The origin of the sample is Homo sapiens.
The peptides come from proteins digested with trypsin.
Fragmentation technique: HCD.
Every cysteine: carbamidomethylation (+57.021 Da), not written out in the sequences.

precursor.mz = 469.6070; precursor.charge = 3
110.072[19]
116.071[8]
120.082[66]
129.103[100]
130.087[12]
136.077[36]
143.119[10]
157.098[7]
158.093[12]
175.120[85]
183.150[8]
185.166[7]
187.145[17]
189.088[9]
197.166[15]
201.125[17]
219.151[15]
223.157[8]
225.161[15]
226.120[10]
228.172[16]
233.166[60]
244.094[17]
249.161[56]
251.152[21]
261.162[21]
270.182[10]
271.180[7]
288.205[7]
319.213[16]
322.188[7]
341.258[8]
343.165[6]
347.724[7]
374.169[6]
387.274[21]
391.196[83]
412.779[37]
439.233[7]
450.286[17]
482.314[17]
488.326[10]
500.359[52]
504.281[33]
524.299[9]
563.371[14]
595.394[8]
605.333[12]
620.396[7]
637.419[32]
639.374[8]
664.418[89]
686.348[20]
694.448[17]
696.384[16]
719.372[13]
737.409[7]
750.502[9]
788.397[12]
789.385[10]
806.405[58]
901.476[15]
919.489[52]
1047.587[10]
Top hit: IFVKISNTISER
Confidence in the match: 99%
Other possibilities: nothing close
Modified residues: none
Elemental formula: C63H107N17O19
Theoretical neutral mass: 1405.7929 Da
Bonds covered: 9 of 11
Protein: Polyunsaturated fatty acid 5-lipoxygenase (ALOX5, P09917)
Location: 211-222
Protein's organism: Homo sapiens
Observed mass: 1405.799 Da
Stretches of unproven order: I1-F2, S10-E11
Peaks accounted for:
110.072[19] (none)
116.071[8] (none)
120.082[66] (imm(F))
129.103[100] (none)
130.087[12] (none)
136.077[36] (none)
143.119[10] (none)
157.098[7] (none)
158.093[12] (y1-NH3)
175.120[85] (y1)
183.150[8] (none)
185.166[7] (none)
187.145[17] (none)
189.088[9] (none)
197.166[15] (none)
201.125[17] (none)
219.151[15] (none)
223.157[8] (none)
225.161[15] (none)
226.120[10] (none)
228.172[16] (none)
233.166[60] (a2)
244.094[17] (none)
249.161[56] (none)
251.152[21] (none)
261.162[21] (b2)
270.182[10] (none)
271.180[7] (none)
288.205[7] (none)
319.213[16] (none)
322.188[7] (none)
341.258[8] (internal VKI)
343.165[6] (none)
347.724[7] (none)
374.169[6] (y3-NH3)
387.274[21] (none)
391.196[83] (y3)
412.779[37] (none)
439.233[7] (none)
450.286[17] (none)
482.314[17] (none)
488.326[10] (b4)
500.359[52] (none)
504.281[33] (y4)
524.299[9] (y9²⁺)
563.371[14] (none)
595.394[8] (none)
605.333[12] (y5)
620.396[7] (none)
637.419[32] (none)
639.374[8] (none)
664.418[89] (none)
686.348[20] (none)
694.448[17] (none)
696.384[16] (none)
719.372[13] (y6)
737.409[7] (none)
750.502[9] (none)
788.397[12] (y7-H2O)
789.385[10] (y7-NH3)
806.405[58] (y7)
901.476[15] (y8-H2O)
919.489[52] (y8)
1047.587[10] (y9)